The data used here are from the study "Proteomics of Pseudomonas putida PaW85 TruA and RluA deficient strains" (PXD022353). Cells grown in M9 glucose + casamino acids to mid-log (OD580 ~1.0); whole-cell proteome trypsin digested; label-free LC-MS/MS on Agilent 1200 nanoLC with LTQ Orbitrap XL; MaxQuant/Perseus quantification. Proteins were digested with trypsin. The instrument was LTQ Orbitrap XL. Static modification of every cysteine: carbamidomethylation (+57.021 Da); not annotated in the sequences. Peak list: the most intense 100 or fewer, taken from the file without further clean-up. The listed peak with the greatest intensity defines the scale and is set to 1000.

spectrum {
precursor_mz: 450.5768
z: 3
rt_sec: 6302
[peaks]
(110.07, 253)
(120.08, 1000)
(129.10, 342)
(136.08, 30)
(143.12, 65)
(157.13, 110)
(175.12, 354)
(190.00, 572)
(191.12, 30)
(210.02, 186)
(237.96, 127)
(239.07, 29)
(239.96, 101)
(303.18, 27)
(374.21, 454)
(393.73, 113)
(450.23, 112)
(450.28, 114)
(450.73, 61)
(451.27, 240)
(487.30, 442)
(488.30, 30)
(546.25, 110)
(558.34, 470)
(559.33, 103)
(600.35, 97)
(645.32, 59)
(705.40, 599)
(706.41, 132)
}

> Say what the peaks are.
175.12: y1 +R, 303.18: y2 +Q, 374.21: y3 +A, 487.30: y4 +L, 558.34: y5 +A, 705.40: y6 +F, 546.25: b5, 645.32: b6 +V, 120.08: immonium F, 488.30: y4+i, 559.33: y5+i, 706.41: y6+i

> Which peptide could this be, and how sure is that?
{"SKENSVFALAQR": "confident, 99%"}

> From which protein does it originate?
Probable efflux pump membrane transporter TtgB (ttgB, Q88N31), residues 638 to 649.

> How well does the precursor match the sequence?
The error is -1.0 ppm, given a calculated m/z of 450.5772.

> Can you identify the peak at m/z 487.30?
The peak at m/z 487.30 comes from y4, that is, the last 4 residues (LAQR), charge 1+.

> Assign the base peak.
Assignment for m/z 120.08: immonium F, i.e. the immonium ion of phenylalanine.